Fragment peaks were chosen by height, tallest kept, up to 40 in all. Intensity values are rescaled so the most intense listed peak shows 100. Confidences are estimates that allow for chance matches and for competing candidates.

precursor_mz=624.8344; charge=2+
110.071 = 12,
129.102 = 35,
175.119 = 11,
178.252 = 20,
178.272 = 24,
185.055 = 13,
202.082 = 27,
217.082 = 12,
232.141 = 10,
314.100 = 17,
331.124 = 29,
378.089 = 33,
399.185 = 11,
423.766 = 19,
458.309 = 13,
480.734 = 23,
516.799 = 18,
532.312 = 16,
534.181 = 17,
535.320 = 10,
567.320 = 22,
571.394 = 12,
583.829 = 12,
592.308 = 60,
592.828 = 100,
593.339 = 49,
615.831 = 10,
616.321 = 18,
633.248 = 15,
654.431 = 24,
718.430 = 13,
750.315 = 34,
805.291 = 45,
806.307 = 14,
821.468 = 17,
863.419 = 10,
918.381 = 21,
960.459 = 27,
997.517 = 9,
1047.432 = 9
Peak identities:
654.431 → y6-CH4SO
567.320 → y10++
423.766 → y7++
616.321 → parent-NH3++
516.799 → y9++
718.430 → y6
458.309 → y4
217.082 → b2
571.394 → y5
175.119 → y1
535.320 → y10-CH4SO++
615.831 → parent-H2O++
232.141 → y2
Rank 1: DTGEKM[Oxidation]ILIGR, very high
Modified residues: oxidation on M6; Intensity explained: 21%; Bond coverage: 8 of 10; Protein's organism: Homo sapiens; Measured neutral mass: 1247.654 Da; Order not fixed by the main ion series: G3-E4

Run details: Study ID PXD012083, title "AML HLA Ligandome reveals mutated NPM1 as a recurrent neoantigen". The sample was prepared from Homo sapiens. The sample: clinical group: acute myeloid leukemia; extract: HLA-bound peptides (immunoprecipitation). Undigested sample; no protease applied. Fragmented by HCD.